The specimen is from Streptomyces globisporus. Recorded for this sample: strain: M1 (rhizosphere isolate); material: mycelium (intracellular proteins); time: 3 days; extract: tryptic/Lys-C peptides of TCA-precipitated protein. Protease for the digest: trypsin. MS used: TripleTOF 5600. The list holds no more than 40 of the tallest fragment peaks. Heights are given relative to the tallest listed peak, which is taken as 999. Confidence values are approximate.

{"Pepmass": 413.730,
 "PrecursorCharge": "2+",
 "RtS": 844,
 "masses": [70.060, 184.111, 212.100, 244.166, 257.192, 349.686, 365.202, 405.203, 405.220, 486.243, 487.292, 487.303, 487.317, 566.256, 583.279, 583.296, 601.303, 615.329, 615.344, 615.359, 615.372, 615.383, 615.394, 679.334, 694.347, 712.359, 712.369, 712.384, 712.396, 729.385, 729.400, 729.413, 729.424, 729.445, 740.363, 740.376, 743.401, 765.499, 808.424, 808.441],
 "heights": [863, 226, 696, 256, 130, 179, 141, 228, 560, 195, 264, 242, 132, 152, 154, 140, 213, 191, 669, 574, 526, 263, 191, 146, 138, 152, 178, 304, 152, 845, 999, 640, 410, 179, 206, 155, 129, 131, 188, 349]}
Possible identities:
- PNQSRPK - 0.90
Chemical formula: C34H59N13O11
Theoretical neutral mass: 825.4457 Da
Share of listed intensity explained: 34%
Bond coverage: 4 of 6
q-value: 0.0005
Species: Streptomyces globisporus
Measured neutral mass: 825.445 Da
Fragment assignments: 244.17 is y2; 487.30 is y4; 615.36 is y5; 729.40 is y6; 365.20 is y6²⁺; 212.10 is b2; 583.30 is b5; 712.37 is y6-NH3; 184.11 is a2; 405.22 is parent-NH3²⁺; 486.24 is NQSR internal